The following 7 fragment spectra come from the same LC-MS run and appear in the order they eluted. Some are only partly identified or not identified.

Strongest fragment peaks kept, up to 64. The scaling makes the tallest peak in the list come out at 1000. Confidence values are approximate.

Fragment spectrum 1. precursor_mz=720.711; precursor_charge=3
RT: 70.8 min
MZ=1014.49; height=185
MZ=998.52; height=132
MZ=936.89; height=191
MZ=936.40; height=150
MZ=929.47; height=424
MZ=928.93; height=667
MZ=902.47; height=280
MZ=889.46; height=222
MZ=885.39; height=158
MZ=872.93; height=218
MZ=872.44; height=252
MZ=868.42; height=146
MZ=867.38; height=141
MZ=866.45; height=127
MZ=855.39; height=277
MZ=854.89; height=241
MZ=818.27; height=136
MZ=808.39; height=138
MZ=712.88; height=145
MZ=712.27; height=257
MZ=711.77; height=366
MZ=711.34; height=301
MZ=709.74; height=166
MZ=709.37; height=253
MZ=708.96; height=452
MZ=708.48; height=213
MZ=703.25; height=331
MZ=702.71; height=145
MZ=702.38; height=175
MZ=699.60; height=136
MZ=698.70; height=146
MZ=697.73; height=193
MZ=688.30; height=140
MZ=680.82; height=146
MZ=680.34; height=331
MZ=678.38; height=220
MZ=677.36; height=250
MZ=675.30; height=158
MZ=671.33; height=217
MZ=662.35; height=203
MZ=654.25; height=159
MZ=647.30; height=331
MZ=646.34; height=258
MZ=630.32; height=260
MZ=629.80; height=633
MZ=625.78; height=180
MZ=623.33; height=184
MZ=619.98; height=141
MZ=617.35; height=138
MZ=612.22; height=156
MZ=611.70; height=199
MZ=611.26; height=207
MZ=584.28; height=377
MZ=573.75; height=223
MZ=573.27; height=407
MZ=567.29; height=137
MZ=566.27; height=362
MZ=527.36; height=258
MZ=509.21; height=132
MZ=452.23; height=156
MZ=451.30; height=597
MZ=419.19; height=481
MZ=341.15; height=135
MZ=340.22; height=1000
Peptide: [+304.2071]-VEIDQQQLTQQQLNGN [low]
Fragment annotation: {"629.80": "b8^2", "646.34": "b3", "680.34": "b9^2", "808.39": "b11^2", "872.44": "b12^2 or b5-NH3", "889.46": "b5", "902.47": "y8", "928.93": "b13^2", "1014.49": "b15^2"}

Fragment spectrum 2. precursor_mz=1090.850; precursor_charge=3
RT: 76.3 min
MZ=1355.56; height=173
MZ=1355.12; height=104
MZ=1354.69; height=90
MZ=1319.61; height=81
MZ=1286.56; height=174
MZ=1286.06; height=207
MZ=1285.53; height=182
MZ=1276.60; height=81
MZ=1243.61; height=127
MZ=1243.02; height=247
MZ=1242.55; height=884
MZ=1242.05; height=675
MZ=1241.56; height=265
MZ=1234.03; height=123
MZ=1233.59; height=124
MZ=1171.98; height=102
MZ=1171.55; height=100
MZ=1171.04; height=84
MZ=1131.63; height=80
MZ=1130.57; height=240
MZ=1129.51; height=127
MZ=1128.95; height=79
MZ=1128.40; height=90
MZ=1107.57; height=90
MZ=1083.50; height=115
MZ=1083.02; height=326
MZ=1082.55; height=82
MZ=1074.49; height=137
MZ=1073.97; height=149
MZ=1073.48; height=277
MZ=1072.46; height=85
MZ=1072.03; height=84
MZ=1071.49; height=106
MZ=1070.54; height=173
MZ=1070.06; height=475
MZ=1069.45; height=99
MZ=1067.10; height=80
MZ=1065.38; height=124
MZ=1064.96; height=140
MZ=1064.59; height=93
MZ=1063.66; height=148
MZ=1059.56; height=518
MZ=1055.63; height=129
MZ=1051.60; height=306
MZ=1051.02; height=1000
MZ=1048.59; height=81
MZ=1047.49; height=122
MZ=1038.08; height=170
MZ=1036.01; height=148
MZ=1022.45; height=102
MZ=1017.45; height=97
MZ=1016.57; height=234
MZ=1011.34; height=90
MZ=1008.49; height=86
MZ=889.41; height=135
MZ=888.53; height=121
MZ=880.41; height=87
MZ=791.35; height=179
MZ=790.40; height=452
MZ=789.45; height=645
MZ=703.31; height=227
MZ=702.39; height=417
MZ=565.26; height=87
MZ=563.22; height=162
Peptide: [+304.2071]-QESGSSTSSYSGYEGC[+57.0215]AVLQVSPVTETR [high]
Fragment annotation: {"702.39": "y6", "703.31": "y6+i", "789.45": "y7", "880.41": "b6", "888.53": "y8", "1016.57": "y9", "1017.45": "y9+i", "1051.60": "b8-NH3", "1129.51": "y10", "1242.05": "b21^2", "1355.12": "y26^2"}

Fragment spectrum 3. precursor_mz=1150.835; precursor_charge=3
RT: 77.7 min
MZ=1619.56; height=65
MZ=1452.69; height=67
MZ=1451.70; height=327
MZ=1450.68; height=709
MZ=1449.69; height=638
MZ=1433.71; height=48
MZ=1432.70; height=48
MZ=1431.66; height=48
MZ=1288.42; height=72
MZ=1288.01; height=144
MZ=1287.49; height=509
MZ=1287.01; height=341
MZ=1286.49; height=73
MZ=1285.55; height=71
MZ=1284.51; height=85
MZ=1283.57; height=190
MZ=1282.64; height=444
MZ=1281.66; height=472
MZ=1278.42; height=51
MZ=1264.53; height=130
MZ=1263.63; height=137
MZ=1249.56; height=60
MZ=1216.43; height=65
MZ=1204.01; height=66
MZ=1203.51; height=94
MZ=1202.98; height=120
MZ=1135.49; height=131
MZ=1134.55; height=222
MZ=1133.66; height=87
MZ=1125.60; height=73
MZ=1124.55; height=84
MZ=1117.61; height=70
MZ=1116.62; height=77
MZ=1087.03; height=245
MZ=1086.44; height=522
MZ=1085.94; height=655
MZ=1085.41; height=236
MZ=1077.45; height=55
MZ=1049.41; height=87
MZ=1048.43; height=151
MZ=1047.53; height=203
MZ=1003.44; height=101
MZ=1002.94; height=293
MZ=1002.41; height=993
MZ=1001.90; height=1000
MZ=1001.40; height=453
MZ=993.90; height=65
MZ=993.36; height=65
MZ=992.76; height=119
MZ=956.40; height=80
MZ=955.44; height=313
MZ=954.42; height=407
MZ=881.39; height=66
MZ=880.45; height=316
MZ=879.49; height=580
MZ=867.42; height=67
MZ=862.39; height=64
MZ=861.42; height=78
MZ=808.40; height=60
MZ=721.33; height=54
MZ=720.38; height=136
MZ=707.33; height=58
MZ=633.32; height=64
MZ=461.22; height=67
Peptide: [+304.2071]-ADTDTAPASFPAPGC[+57.0215]C[+57.0215]ENC[+57.0215]GISFSGDGTQR [high]
Fragment annotation: {"461.22": "y4", "633.32": "y6", "707.33": "b4", "720.38": "y7", "721.33": "y7+i", "808.40": "b5", "861.42": "b6-H2O", "867.42": "y8", "879.49": "b6", "880.45": "b6+i", "954.42": "y9", "955.44": "y9+i", "1001.40": "y18^2", "1047.53": "b8", "1048.43": "b8+i", "1085.41": "y20^2", "1116.62": "b9-H2O", "1124.55": "y11", "1125.60": "y11+i", "1134.55": "b9", "1135.49": "b9+i", "1202.98": "y22^2", "1263.63": "b10-H2O", "1264.53": "b10-H2O+i", "1281.66": "b10", "1282.64": "b10+i", "1287.01": "y24^2", "1431.66": "b12-H2O", "1449.69": "b12", "1450.68": "b12+i"}

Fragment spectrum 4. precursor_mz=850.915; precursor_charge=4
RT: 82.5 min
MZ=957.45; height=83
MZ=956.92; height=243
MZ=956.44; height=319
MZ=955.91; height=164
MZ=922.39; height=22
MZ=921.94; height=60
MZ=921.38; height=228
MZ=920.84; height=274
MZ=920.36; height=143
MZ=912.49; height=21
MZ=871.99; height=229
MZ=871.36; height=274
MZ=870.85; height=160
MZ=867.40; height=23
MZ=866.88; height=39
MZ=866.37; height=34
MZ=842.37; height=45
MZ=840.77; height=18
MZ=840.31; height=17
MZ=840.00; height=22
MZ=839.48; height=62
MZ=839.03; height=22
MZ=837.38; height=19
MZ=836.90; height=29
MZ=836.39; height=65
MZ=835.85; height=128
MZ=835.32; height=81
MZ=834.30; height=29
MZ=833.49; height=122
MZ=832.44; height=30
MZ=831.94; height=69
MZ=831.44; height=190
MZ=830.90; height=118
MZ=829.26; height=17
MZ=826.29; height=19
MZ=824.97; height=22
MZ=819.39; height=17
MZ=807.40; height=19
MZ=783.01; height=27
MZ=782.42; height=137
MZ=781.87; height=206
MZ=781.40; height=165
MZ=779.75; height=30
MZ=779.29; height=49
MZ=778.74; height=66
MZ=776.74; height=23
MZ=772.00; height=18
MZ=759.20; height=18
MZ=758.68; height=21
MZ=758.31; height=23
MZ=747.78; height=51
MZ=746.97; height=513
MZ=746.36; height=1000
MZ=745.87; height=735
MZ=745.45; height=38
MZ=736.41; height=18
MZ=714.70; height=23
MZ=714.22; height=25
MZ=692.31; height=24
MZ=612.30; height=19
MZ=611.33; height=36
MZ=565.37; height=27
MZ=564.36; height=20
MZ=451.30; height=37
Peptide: [+42.0106]-VSRPEPEGEAM[+15.9949]DAELAVAPPGC[+57.0215]SHLGSFK[+304.2071] [high]
Fragment annotation: {"451.30": "y1", "611.33": "b5", "612.30": "b5+i", "746.36": "y11^2", "781.40": "y12^2", "835.85": "b15^2", "871.36": "b16^2", "920.84": "b17^2", "956.44": "b18^2"}

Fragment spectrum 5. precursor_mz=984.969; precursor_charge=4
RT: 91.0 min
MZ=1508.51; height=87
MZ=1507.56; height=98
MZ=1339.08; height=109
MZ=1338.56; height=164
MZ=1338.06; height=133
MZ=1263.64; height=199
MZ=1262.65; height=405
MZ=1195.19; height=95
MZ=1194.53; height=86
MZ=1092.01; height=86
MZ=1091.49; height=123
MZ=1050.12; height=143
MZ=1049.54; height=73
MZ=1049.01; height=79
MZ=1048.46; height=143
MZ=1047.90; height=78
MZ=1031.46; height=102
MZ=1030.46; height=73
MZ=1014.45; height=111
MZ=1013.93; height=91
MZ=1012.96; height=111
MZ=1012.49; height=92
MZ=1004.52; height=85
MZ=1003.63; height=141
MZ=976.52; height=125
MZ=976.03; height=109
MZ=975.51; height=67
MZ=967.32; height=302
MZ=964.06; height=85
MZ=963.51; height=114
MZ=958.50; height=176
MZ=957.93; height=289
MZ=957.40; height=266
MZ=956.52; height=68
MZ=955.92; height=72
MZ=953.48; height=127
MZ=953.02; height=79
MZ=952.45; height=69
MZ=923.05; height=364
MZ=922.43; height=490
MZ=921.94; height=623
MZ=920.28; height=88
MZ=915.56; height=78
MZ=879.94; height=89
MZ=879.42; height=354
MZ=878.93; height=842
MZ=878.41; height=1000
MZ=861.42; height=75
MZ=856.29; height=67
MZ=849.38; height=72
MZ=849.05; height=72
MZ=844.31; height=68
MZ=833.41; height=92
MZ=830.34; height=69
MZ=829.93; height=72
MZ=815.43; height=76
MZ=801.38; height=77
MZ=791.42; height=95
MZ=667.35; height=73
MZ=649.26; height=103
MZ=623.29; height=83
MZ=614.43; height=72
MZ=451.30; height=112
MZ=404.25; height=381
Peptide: [+304.2071]-VPLGDEM[+15.9949]TVC[+57.0215]QC[+57.0215]EALASPGPPAPHMEAEGPVDVR [high]
Fragment annotation: {"404.25": "b1", "614.43": "b3", "801.38": "y15^2", "829.93": "y16^2", "878.41": "y17^2", "915.56": "b6", "921.94": "y18^2", "957.93": "y19^2", "1012.49": "b15^2", "1014.45": "y20^2", "1091.49": "b17^2", "1194.53": "y23^2", "1262.65": "b9", "1263.64": "b9+i", "1338.56": "y25^2"}

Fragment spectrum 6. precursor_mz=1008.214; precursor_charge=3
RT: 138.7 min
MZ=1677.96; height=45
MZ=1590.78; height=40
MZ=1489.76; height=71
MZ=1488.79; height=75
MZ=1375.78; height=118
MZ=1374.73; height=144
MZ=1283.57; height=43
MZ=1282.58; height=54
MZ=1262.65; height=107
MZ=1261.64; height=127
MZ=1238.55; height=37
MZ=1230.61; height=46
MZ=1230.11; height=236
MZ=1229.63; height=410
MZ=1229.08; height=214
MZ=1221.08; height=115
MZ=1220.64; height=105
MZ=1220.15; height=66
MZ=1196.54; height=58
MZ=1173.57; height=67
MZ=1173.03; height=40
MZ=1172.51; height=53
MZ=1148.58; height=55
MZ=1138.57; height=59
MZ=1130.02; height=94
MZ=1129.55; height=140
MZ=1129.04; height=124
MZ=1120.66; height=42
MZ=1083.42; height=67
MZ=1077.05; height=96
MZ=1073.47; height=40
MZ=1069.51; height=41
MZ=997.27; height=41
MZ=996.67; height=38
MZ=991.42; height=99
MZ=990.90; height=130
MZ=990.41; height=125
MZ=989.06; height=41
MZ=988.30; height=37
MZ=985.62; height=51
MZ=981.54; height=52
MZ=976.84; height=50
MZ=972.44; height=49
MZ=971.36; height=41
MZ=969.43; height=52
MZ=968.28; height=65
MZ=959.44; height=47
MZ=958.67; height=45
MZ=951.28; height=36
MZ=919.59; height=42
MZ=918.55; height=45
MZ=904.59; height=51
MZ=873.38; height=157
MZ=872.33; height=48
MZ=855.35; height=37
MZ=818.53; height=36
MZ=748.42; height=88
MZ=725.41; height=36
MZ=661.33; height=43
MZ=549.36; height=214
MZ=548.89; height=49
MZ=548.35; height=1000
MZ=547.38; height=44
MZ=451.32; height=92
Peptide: [+304.2071]-EIELEETLLNTSGPEDSISIPK[+304.2071] [very high]
Fragment annotation: {"451.32": "y1", "547.38": "b2", "548.35": "y2", "661.33": "y3", "748.42": "y4", "918.55": "b5", "1129.04": "b18-H2O^2", "1148.58": "b7", "1229.08": "b20-H2O^2", "1261.64": "b8", "1262.65": "b8+i", "1374.73": "b9", "1375.78": "b9+i", "1488.79": "b10", "1489.76": "b10+i"}

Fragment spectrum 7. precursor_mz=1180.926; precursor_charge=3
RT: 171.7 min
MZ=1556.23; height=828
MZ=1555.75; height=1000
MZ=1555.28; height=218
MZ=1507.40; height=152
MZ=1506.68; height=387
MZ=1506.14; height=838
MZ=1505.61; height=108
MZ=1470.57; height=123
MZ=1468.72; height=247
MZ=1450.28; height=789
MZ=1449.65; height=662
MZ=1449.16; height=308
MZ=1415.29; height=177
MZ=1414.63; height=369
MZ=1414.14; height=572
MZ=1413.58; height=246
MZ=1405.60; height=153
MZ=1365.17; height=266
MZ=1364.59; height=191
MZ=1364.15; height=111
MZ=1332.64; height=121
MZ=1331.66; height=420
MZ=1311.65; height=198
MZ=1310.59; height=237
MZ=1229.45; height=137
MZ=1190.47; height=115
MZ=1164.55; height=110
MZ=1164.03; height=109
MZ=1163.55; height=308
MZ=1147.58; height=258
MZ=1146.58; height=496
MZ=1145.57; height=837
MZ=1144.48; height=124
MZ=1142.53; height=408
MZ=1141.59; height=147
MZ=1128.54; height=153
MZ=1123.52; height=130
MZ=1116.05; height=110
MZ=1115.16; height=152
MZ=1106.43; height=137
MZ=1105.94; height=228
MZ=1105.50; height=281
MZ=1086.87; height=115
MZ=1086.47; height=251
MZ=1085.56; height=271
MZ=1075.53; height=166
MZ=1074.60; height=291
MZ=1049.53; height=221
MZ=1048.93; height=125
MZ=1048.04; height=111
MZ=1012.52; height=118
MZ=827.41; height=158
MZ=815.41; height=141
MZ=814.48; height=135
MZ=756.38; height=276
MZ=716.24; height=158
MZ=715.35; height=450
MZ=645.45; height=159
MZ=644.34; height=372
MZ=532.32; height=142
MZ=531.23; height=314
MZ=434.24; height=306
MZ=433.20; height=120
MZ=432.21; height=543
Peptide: [+304.2071]-EGPPAAEEGPASAGEDVDLLSVAEMVALVEQR [high]
Fragment annotation: {"432.21": "y3", "433.20": "y3+i", "434.24": "b1", "531.23": "y4", "532.32": "y4+i", "644.34": "y5", "645.45": "y5+i", "715.35": "y6", "716.24": "y6+i", "756.38": "b5", "814.48": "y7", "827.41": "b6", "1048.93": "b19^2", "1074.60": "y9", "1075.53": "y9+i", "1085.56": "b8", "1105.50": "b20^2", "1128.54": "y10-NH3", "1142.53": "b9", "1145.57": "y10", "1146.58": "y10+i", "1310.59": "b11", "1311.65": "b11+i", "1331.66": "y12", "1332.64": "y12+i", "1364.59": "b25^2", "1414.14": "b26^2", "1449.65": "b27^2", "1468.72": "b13", "1506.14": "b28^2", "1555.75": "b29^2"}

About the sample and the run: Organism: Homo sapiens. Sample conditions: strain: Ramos; material: cells; extract: streptavidin enrichment of probe-labelled proteins (protein-directed ABPP); method: TMT multiplex, MS3, Orbitrap; multiplexed conditions: DMSO or competitors FWG-1A, FWG-1B, FWG-2A, FWG-2B (50 µM, 3 h) followed by alkyne probes FWG-3A, FWG-3B, FWG-4A, FWG-4B (10 µM, 1 h); fraction: 05. Protein digestion was performed with trypsin. Fragmentation = CID. The fragment scans are low resolution (about ±0.5 m/z).